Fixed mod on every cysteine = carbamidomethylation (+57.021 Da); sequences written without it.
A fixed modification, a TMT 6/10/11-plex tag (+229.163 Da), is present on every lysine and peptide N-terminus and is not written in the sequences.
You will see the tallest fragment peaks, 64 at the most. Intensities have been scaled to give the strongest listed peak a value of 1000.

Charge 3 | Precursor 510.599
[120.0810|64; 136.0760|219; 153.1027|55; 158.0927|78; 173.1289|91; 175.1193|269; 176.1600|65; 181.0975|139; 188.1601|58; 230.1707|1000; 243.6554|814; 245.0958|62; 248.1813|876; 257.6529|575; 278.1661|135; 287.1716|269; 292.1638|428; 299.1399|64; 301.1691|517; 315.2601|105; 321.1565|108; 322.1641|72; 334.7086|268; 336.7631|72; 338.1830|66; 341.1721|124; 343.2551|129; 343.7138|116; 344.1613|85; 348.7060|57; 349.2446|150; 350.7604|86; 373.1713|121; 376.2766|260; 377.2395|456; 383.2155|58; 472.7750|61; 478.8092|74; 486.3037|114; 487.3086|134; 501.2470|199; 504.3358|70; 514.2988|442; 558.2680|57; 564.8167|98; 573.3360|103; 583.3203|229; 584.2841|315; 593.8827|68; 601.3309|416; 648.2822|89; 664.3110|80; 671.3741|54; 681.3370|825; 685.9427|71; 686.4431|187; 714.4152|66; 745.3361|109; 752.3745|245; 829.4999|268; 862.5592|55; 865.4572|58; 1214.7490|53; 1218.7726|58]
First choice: FHSLAPM(ox)YYR
Assignment confidence: high
PTMs: oxidation on M7
Explained intensity: 59%
Bond coverage: 9 of 9
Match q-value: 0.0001
Protein match: Ras-related protein Rab-31 (Rab31, Q921E2)
Precursor neutral mass: 1528.775 Da
Residues the ladder does not order: none
Assignments:
* 120.0810 = immonium F
* 136.0760 = immonium Y
* 158.0927 = y1-17
* 175.1193 = y1
* 230.1707 = intact tag
* 257.6529 = b2^2
* 292.1638 = b3-18^2
* 301.1691 = b3^2
* 321.1565 = y2-17
* 338.1830 = y2
* 341.1721 = y5-64^2
* 348.7060 = b4-18^2
* 349.2446 = a1
* 373.1713 = y5^2
* 377.2395 = b1
* 486.3037 = a2
* 501.2470 = y3
* 514.2988 = b2
* 573.3360 = a3
* 583.3203 = b3-18
* 584.2841 = y4-64
* 601.3309 = b3
* 648.2822 = y4
* 681.3370 = y5-64
* 714.4152 = b4
* 745.3361 = y5
* 752.3745 = y6-64
* 865.4572 = y7-64

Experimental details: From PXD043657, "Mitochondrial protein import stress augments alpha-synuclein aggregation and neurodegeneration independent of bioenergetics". Sample organism: Mus musculus. Conditions of this sample: material: spinal cord, Triton X-100 insoluble fraction; extract: 0.5% Triton X-100 insoluble fraction. The digest was prepared with trypsin. The experiment used Orbitrap Fusion Lumos as its mass spectrometer.